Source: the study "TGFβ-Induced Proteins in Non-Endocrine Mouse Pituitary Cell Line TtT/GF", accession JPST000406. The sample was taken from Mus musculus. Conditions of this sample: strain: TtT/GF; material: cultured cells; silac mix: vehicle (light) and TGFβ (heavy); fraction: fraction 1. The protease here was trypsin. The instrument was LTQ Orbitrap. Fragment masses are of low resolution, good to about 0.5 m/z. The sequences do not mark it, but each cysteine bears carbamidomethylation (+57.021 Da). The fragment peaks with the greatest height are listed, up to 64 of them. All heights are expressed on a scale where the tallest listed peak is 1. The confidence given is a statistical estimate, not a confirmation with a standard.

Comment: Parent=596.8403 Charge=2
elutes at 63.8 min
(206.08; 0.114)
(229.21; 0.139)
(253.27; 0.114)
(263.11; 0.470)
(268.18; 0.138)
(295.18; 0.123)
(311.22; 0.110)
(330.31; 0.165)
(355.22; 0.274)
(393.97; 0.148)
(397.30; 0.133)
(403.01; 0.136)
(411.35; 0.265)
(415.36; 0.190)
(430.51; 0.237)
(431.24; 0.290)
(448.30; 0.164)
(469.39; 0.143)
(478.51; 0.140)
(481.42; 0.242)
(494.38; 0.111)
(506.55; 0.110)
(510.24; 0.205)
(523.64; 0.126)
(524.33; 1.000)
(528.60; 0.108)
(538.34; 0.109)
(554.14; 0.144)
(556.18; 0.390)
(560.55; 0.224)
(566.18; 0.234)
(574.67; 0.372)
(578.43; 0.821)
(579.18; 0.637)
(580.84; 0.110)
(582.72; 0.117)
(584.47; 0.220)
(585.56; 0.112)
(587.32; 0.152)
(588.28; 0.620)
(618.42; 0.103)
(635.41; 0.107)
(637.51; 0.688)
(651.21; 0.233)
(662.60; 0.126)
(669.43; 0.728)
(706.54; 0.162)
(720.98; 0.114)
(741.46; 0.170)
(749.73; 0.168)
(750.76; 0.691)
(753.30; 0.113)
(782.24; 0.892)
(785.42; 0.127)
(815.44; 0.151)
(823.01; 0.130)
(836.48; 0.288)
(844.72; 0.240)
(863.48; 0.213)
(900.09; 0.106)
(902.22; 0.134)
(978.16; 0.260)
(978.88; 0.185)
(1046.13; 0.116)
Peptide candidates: {"VDDLLIIEEK(+6.02)": 0.99}
Modified residues: a heavy SILAC label on K10
Elemental formula: C47[13C]6H91N11O19
Calculated mass: 1191.6694 Da
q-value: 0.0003
Taxon: Mus musculus
Ions assigned:
- y3, 411.35
- y4, 524.33
- y5, 637.51
- y6, 750.76
- y7, 863.48
- b3, 330.31
- b5, 556.18
- b6, 669.43
- b7, 782.24
- parent-18(2+), 588.28